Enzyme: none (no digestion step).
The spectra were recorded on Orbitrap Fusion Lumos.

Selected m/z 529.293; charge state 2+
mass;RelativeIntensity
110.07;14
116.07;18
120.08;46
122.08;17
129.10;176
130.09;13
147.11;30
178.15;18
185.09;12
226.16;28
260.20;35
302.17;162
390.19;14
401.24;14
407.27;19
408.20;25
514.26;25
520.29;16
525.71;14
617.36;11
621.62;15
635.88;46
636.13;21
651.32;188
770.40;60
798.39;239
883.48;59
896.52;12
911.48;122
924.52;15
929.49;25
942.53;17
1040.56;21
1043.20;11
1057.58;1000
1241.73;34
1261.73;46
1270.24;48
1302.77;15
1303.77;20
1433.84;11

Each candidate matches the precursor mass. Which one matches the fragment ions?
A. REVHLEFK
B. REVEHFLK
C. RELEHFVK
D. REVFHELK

B = REVEHFLK.

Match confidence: 0.95
Ion assignments: imm. H = 110.07, imm. F = 120.08, y1-18 = 129.10, y1-17 = 130.09, y1 = 147.11, y2 = 260.20, y3 = 407.27, b4 = 514.26, prec-18^2+ = 520.29, b5 = 651.32, a6 = 770.40, b6 = 798.39, a7 = 883.48, b7 = 911.48, prec = 1057.58